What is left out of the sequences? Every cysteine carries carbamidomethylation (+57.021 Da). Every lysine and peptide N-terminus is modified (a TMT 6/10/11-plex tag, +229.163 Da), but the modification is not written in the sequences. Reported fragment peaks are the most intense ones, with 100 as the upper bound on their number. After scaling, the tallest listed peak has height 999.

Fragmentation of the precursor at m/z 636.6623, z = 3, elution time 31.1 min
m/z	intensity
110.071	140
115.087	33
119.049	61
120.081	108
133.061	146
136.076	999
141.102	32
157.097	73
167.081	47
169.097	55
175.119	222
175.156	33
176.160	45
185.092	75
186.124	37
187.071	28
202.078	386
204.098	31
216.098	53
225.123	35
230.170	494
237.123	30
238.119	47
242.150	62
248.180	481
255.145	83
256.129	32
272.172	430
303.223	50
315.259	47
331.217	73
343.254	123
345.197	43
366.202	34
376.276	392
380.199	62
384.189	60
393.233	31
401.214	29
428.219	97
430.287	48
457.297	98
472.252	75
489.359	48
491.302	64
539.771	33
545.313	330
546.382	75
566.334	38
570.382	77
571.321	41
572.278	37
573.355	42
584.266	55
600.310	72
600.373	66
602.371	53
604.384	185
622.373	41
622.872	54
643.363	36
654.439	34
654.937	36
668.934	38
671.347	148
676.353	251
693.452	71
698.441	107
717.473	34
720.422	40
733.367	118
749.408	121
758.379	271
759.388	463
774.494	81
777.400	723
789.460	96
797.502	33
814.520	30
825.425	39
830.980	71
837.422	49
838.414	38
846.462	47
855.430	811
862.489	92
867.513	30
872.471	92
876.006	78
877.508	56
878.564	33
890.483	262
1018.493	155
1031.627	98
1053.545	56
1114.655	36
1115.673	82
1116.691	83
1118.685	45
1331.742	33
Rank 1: ISDMTIYPSAQAEPR (almost certain)
Modified residues: only the fixed ones; Formula: C80[13C]4H135N20[15N]O27S; Calculated mass: 1906.9662 Da; Error: -0.6 ppm; Intensity explained: 58%; Backbone bonds with an ion: 14 of 14; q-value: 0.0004; Observed mass: 1906.965 Da; Termini: one end was not made by the enzyme; Order taken from the database: none
Annotated peaks:
- 136.076: Y immonium
- 157.097: int. PS-CO
- 167.081: int. PS-H2O
- 175.119: y1
- 185.092: int. PS
- 230.170: intact tag
- 238.119: int. PSA-H2O
- 255.145: y2-NH3
- 256.129: int. PSA
- 272.172: y2
- 315.259: a1
- 343.254: b1
- 384.189: y3-NH3
- 401.214: y3
- 428.219: y8++
- 430.287: b2
- 472.252: y4
- 545.313: b3
- 584.266: int. PSAQAE
- 600.310: y5
- 671.347: y6
- 676.353: b4
- 749.408: a5
- 758.379: y7
- 759.388: b5-H2O
- 777.400: b5
- 837.422: y8-H2O
- 855.430: y8
- 862.489: a6
- 872.471: b6-H2O
- 890.483: b6
- 1018.493: y9
- 1053.545: b7

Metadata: In terms of species, the sample is from Chryseobacterium sp. P567. Recorded for this sample: strain: WX1; material: cells; time: 24 h; medium: doxycycline degradation medium. The digest was prepared with trypsin. Instrument and fragmentation method: Orbitrap Exploris 480, HCD.